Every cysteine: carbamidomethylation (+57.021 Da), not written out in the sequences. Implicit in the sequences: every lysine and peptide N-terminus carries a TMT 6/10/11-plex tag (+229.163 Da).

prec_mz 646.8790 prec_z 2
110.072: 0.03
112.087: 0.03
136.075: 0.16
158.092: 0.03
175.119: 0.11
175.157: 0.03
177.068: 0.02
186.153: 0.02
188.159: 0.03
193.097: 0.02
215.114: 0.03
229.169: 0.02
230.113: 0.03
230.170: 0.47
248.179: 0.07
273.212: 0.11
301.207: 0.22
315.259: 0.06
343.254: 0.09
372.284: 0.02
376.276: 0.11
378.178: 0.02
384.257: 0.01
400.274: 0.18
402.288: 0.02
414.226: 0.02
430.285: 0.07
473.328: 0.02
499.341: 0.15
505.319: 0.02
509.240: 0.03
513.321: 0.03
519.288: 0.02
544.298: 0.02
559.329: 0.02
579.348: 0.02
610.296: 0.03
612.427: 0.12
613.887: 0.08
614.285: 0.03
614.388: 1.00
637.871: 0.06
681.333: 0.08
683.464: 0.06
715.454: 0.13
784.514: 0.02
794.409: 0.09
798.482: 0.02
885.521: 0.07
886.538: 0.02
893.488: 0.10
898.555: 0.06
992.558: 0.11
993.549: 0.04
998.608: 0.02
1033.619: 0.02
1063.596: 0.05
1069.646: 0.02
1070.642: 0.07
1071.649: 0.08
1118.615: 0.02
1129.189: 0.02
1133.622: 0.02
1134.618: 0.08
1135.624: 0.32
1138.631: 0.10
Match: AVVLATGGYGR 0.99
PTMs: only the fixed ones | Chemical formula: C55[13C]4H98N15[15N]O16 | Precursor error: -1.3 ppm | Share of listed intensity explained: 44% | Cleavages seen: 8 of 10 | Source protein: Succinate dehydrogenase flavoprotein subunit (sdhA, A0A222EU96) | Protein positions: 215-225 | Taxon: Qipengyuania flava | Neutral mass: 1291.743 Da
Peak assignments: 112.09 imm. R-NH3, 136.08 imm. Y, 158.09 y1-NH3, 175.12 y1, 215.11 y2-NH3, 230.11 int. ATG, 230.17 intact tag, 273.21 a1, 301.21 b1, 372.28 a2, 378.18 y3-NH3, 400.27 b2, 499.34 b3, 509.24 y5, 610.30 y6, 612.43 b4, 637.87 p-H2O++, 681.33 y7, 683.46 b5, 784.51 b6, 794.41 y8, 893.49 y9, 898.56 b8, 992.56 y10

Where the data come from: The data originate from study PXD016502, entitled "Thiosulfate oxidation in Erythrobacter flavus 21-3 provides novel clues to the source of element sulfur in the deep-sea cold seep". This sample is of Qipengyuania flava origin. Proteins were proteolysed with trypsin. Run on Q Exactive Plus, fragmented with HCD.